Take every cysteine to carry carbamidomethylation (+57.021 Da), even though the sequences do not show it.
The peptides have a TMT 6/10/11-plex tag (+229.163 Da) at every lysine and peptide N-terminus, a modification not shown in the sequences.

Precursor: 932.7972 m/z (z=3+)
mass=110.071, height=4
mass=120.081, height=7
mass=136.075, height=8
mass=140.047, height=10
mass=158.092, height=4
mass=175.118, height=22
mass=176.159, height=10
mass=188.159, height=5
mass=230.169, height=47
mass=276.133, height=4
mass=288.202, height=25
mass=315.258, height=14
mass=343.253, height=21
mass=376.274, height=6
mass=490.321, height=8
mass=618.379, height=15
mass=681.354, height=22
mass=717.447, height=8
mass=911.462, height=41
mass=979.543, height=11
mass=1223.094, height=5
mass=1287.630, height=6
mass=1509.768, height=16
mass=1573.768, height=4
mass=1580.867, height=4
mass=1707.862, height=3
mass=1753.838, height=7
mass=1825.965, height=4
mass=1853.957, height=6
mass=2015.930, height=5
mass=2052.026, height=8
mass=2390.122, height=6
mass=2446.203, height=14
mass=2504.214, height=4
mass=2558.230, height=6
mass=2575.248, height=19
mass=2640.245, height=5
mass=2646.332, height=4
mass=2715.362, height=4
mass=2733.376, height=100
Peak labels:
y1 +R	175.118
y2 +L	288.202
y5 +TYE	681.354
y11	1573.768
b1 +I	343.253
b2 +F	490.321
b3 +Q	618.379
b4 +V	717.447
b6 +FD	979.543
b9 +EDK	1580.867
b12 +SGE	1853.957
y1-NH3	158.092
y11-CH4SO	1509.768
y13-CH4SO	1753.838
y15-CH4SO	2015.930
y18-CH4SO	2390.122
b14-CH4SO	2052.026
a1	315.258
a12	1825.965
precursor-CH4SO 3+	911.462
F immonium	120.081
Y immonium	136.075
intact tag	230.169
Proposed sequence: IFQVFDEDKSGEM[Oxidation]DTYELR
Confidence: 99%
Alternative assignments: none
Mods: oxidation on M13
Theoretical neutral mass: 2795.3730 Da
Mass error: -1.1 ppm
Intensity explained: 60%
Backbone bonds with an ion: 11 of 18
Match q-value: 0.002
Source protein: Uncharacterized protein (NEMVEDRAFT_v1g243450, A7S7W7)
Protein positions: 587-605
Taxon: Nematostella vectensis
Measured neutral mass: 2795.370 Da
Residues the ladder does not order: F5-D6, E7-D8, S10-E12, M13-D14, T15-E17

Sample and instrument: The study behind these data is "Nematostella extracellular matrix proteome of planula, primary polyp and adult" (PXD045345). The sample was obtained from Nematostella vectensis. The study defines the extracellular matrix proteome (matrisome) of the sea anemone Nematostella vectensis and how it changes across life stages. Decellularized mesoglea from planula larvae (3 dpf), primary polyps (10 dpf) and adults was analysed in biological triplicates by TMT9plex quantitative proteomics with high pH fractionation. Experimental condition: material: decellularized mesoglea (extracellular matrix). enzyme=trypsin. What were the spectra measured on? Q Exactive.